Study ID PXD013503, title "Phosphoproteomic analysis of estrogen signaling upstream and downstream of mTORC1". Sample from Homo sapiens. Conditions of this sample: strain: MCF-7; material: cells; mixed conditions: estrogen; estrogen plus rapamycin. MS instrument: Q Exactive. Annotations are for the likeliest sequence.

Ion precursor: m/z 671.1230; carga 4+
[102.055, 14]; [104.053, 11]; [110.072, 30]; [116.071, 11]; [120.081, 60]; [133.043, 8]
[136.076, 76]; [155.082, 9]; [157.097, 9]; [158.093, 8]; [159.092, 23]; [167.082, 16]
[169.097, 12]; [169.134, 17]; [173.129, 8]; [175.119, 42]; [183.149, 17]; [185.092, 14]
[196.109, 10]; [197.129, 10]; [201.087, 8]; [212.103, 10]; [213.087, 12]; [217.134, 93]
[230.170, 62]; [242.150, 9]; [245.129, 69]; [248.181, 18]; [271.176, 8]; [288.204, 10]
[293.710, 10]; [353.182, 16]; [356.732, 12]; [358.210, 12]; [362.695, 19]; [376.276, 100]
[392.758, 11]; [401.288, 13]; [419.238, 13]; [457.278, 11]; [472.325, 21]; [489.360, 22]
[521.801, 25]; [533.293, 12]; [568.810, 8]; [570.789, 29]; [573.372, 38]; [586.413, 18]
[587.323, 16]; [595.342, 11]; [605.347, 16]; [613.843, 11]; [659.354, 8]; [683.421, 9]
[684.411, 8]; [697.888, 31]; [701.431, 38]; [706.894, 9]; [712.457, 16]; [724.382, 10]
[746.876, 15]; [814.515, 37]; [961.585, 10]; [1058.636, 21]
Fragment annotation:
m/z 175.12: y1
m/z 288.20: y2
m/z 401.29: y3
m/z 472.33: y4
m/z 573.37: y5
m/z 701.43: y6
m/z 814.52: y7
m/z 961.59: y8
m/z 1058.64: y9
m/z 570.79: b5²⁺
m/z 158.09: y1-NH3
m/z 271.18: y2-NH3
m/z 683.42: y6-H2O
m/z 684.41: y6-NH3
m/z 392.76: b3-H3PO4²⁺
m/z 457.28: b4-H3PO4²⁺
m/z 521.80: b5-H3PO4²⁺
m/z 613.84: b7-H3PO4²⁺
m/z 706.89: b9-H3PO4²⁺
m/z 746.88: b9-H2O²⁺
m/z 358.21: internal IPF
m/z 587.32: internal PFLQT
m/z 102.06: immonium E
m/z 120.08: immonium F
m/z 230.17: whole tag
Ranked matches:
* (+229.16)-QK(+229.16)S(+79.97)EEPSVSIPFLQTALLR	0.99
Mods: a TMT 6/10/11-plex tag on the N-terminus, a TMT 6/10/11-plex tag on K2 and phosphorylation on S3
Calculated monoisotopic mass: 2680.4607 Da
Precursor error: +0.8 ppm
Explained intensity: 40%
Backbone bonds with an ion: 10 of 18